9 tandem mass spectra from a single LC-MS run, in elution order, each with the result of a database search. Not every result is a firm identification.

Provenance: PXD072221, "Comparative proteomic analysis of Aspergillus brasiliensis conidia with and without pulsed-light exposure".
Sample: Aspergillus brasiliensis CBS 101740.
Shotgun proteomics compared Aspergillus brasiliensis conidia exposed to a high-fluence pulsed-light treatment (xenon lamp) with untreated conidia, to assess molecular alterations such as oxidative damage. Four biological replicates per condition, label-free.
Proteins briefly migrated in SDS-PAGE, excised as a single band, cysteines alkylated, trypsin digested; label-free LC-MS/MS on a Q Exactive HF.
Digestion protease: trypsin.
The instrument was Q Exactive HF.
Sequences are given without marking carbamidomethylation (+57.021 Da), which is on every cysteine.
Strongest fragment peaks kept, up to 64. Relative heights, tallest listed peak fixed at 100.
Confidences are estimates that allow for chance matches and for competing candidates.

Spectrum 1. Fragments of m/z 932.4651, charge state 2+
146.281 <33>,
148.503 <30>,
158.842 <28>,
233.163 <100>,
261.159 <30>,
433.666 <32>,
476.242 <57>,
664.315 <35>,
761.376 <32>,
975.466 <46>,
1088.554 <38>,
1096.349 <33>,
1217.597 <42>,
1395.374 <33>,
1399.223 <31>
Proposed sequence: FIEGAQEIDVDAVASNGK via the M+1 peak
Conf.: fairly confident
Lower-ranked matches: none close
From protein: Carbamoyl phosphate synthase arginine-specific large chain, mitochondrial (ASPBRDRAFT_126460, A0A1L9UJQ2)
Protein positions: 837-854
Taxon: Aspergillus brasiliensis
Observed mass: 1862.916 Da (M+1 peak)
Order taken from the database: F1-I2, E3-Q6, D9-V10, D11-V13, A14-K18
Peak annotations: y5 at 476.242, y8 at 761.376, y10 at 975.466, y11 at 1088.554, y12 at 1217.597, b2 at 261.159, a2 at 233.163

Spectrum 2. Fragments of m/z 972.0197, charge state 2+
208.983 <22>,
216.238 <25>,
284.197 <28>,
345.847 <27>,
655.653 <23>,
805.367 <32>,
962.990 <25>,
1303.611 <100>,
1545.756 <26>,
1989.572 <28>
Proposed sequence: LGIINKGDNIVCVQGWR via the M+1 peak
Conf.: fairly confident
Lower-ranked matches: none close
From protein: Pyruvate kinase (ASPBRDRAFT_29814, A0A1L9UMT3)
Protein positions: 488-504
Taxon: Aspergillus brasiliensis
Observed mass: 1942.025 Da (M+1 peak)
Order taken from the database: L1-I3, N5-K6, G7-V11, C12-R17
Peak annotations: y6 at 805.367, y11 at 1303.611, y13 at 1545.756, b3 at 284.197, precursor-NH3++ at 962.990

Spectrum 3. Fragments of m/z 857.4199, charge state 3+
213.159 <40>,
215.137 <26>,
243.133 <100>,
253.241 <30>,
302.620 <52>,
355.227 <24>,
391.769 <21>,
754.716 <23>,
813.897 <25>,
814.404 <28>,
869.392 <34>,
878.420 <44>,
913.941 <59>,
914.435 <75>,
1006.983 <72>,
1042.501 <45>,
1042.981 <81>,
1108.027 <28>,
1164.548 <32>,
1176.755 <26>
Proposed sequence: LELEAWAEGENIHFDTARPVDR via the M+2 peak
Conf.: fairly confident
Lower-ranked matches: none close
From protein: Ankyrin repeat protein nuc-2 (ASPBRDRAFT_56070, A0A1L9UIL8)
Protein positions: 195-216
Taxon: Aspergillus brasiliensis
Observed mass: 2569.238 Da (M+2 peak)
Order taken from the database: L1-E2, L3-E4, G9-R22
Peak annotations: y14++ at 813.897, y15++ at 878.420, y16++ at 913.941, y17++ at 1006.983, y18++ at 1042.501, b2 at 243.133, b15-NH3++ at 869.392, a2 at 215.137, y14++ M+1 at 814.404, y16++ M+1 at 914.435

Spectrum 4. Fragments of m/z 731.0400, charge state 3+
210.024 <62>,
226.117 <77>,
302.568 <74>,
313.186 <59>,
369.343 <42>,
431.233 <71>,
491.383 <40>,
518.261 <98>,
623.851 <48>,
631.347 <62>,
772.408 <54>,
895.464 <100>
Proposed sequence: VVNITEDDAPQIYTISGAGAR via the M+1 peak
Conf.: fairly confident
Lower-ranked matches: none close
From protein: Pre-mRNA-splicing factor RSE1 (ASPBRDRAFT_205603, A0A1L9UNL8)
Protein positions: 428-448
Taxon: Aspergillus brasiliensis
Observed mass: 2190.098 Da (M+1 peak)
Order taken from the database: V1-N3, I4-I12, Y13-T14, G17-R21
Peak annotations: y5 at 431.233, y6 at 518.261, y7 at 631.347, y9 at 895.464, b3 at 313.186, int(PQ) at 226.117

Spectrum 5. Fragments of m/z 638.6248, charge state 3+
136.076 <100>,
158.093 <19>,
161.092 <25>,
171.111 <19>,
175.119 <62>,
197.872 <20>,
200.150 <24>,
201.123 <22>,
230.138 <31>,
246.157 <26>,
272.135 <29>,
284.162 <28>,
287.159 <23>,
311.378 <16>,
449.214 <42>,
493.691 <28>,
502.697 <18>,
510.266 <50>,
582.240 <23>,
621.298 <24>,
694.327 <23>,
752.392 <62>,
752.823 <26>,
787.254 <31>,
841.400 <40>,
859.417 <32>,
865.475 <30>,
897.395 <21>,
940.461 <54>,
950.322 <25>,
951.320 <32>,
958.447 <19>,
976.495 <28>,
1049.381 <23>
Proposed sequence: DRYLDAYVLLEYTAR with an iron(III) ion in place of three protons (+52.911 Da) (unlocalised)
Conf.: fairly confident
Lower-ranked matches: none close
From protein: Nephrocystin 3-like N-terminal domain-containing protein (ASPBRDRAFT_162737, A0A1L9U5M6)
Protein positions: 661-675
Taxon: Aspergillus brasiliensis
Observed mass: 1912.853 Da
Peak annotations: y1 at 175.119, y2 at 246.157, y4 at 510.266, y6 at 752.392, y7 at 865.475, b2 at 272.135, b6 at 787.254, b7 at 950.322, b8 at 1049.381, y1-NH3 at 158.093, y5-H2O at 621.298, Y immonium at 136.076

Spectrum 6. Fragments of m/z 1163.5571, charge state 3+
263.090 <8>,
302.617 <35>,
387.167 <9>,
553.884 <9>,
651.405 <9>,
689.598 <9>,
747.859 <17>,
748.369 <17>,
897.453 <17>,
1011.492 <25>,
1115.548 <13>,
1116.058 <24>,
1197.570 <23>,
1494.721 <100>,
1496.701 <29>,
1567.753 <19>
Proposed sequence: LVGLGEDHTLENQSDSPSLPAEWNANTAFAFR via the M+2 peak
Conf.: tentative
Lower-ranked matches: LVGLGEDHTLEN[Deamidated]QSDSPSLPAEWNANTAFAFR via the M+1 peak (doubtful)
Observed mass: 3487.649 Da (M+2 peak)
Peak annotations, assuming the first: y8 at 897.453, y9 at 1011.492, y10 at 1197.570, y13 at 1494.721, y13++ at 747.859, int(AEW) at 387.167

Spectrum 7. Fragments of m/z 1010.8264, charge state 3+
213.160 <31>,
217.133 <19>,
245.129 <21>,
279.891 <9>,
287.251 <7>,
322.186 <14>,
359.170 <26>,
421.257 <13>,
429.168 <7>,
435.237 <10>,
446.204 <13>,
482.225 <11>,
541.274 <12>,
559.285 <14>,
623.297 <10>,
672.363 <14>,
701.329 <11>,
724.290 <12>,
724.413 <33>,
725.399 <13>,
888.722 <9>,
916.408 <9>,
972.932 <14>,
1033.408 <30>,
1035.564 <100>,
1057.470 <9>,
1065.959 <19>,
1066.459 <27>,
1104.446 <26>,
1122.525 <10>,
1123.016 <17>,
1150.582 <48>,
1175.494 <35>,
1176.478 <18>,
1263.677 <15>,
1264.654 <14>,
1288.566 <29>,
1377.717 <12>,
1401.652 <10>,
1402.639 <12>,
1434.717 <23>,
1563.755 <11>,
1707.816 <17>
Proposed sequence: LLPFNSLIWNGENEIIAAGHDCEPYR via the M+2 peak
Conf.: tentative
Lower-ranked matches: LLPFNSLIWN[Deamidated]GENEIIAAGHDCEPYR via the M+1 peak (doubtful); LLPFNSLIWNGEN[Deamidated]EIIAAGHDCEPYR via the M+1 peak (doubtful)
From protein: Actin-related protein 2/3 complex subunit (ASPBRDRAFT_128245, A0A1L9UGM6)
Protein positions: 251-276
Taxon: Aspergillus brasiliensis
Observed mass: 3029.457 Da (M+2 peak)
Peak annotations, assuming the first: y3 at 435.237, y5 at 724.290, y8 at 1033.408, y9 at 1104.446, y10 at 1175.494, y11 at 1288.566, y12 at 1401.652, y12++ at 701.329, y17++ at 972.932, y18++ at 1065.959, y19++ at 1122.525, b6 at 672.363, y18-NH3++ at 1057.470, int(PFN) at 359.170, int(PFNS) at 446.204, int(PFNSL) at 559.285, y18++ M+1 at 1066.459

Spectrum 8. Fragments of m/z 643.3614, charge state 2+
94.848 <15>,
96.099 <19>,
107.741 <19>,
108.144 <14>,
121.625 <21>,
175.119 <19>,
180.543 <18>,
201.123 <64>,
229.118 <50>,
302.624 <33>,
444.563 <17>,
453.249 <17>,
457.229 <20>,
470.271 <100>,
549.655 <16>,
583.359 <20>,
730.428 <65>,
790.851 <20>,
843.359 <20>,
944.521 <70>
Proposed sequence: no confident match
Observed mass: 1284.708 Da

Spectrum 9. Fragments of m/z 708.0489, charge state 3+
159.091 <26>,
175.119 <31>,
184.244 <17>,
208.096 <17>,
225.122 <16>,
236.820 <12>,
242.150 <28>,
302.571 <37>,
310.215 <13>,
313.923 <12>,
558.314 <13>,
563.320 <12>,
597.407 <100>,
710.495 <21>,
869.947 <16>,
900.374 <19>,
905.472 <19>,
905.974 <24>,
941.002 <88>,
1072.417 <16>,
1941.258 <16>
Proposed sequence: LQAASEYDIWNVIPIVIR plus a sodium ion in place of a proton (+21.982 Da), site not determined
Conf.: tentative
Lower-ranked matches: none close
Observed mass: 2121.125 Da
Peak annotations: y1 at 175.119, y5 at 597.407, y6 at 710.495, y14++ at 869.947, y15++ at 905.472, y16++ at 941.002, b2 at 242.150, b8 at 900.374, b2-NH3 at 225.122, int(VIP) at 310.215, W immonium at 159.091, y15++ M+1 at 905.974